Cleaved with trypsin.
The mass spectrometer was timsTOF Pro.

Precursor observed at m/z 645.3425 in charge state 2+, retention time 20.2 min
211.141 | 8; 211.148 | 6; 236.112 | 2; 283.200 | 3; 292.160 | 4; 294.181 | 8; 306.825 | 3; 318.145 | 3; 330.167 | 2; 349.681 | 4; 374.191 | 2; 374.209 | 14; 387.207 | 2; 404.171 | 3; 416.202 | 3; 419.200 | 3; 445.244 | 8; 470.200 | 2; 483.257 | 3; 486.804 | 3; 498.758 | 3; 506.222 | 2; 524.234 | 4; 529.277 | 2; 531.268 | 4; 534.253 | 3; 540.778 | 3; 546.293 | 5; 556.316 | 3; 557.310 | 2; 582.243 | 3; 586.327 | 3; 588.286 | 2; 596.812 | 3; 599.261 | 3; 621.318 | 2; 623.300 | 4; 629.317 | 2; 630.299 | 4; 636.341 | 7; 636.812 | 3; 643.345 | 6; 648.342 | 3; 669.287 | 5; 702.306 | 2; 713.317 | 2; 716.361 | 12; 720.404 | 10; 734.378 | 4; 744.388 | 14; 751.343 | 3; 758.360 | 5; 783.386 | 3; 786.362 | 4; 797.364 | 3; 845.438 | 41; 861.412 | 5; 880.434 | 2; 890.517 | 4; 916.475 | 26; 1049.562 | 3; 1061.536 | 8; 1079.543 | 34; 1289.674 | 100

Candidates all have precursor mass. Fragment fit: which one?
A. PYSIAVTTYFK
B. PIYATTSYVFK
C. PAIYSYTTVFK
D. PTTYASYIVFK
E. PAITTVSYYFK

Candidate B, PIYATTSYVFK. Matching b and y ions: 2 for A, 13 for B, 4 for C, 4 for D and 2 for E.

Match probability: 0.99
Peaks accounted for:
mz,ion
294.18,y2
556.32,y4
643.35,y5
744.39,y6
845.44,y7
916.48,y8
1079.54,y9
596.81,y10++
211.14,b2
374.21,b3
445.24,b4
546.29,b5
734.38,b7
1061.54,y9-H2O
531.27,y9-H2O++
716.36,b7-H2O
636.34,precursor-H2O++
1289.67,precursor